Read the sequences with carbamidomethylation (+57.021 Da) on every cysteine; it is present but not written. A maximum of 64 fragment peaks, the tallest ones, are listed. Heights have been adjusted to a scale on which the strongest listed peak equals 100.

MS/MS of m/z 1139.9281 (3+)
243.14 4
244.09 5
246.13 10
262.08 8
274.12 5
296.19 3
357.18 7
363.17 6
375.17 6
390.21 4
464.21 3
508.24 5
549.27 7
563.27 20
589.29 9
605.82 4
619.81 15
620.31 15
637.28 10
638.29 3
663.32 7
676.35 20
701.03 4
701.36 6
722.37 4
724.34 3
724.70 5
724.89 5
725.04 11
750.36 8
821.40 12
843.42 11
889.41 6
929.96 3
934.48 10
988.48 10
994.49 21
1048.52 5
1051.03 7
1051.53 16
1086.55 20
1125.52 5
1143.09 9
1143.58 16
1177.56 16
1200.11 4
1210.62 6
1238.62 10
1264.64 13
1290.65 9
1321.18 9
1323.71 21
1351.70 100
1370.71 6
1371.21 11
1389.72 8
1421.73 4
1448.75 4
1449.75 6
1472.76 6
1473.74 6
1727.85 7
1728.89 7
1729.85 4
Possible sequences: {"SGNTFRPEVHLLPPPSEELALNELVTLTCLA": "99%"}
PTMs: only the fixed ones
Formula: C152H245N39O48S
Calculated mass: 3416.7650 Da
Explained intensity: 71%
Backbone bonds with an ion: 18 of 30
Observed mass: 3416.762 Da
Cleavage: one end was not made by the enzyme
Labelled peaks:
244.09 int(NE)
246.13 int(CL-CO)
262.08 int(TC)
274.12 int(CL)
357.18 int(LNE)
363.17 y_3
375.17 int(LTC)
464.21 y_4
508.24 int(PPPSE)
563.27 b_10^2
619.81 b_11^2
620.31 b_11^2 13C
637.28 int(PPPSEE)
663.32 b_6
676.35 b_12^2
724.89 b_13^2
889.41 b_8
929.96 b_17^2
988.48 b_9
994.49 b_18^2
1051.03 b_19^2
1051.53 b_19^2 13C
1086.55 b_20^2
1125.52 b_10
1143.09 b_21^2
1143.58 b_21^2 13C
1200.11 b_22^2
1210.62 a_11
1238.62 b_11
1264.64 b_23^2
1321.18 b_24^2
1323.71 a_12
1351.70 b_12
1370.71 b_25^2
1371.21 b_25^2 13C
1448.75 b_13
1449.75 b_13 13C

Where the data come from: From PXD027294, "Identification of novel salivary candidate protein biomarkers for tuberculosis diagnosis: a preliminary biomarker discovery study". The sample material stems from Homo sapiens. The sample: material: saliva. Cleaved with trypsin. Acquired on Q Exactive with HCD.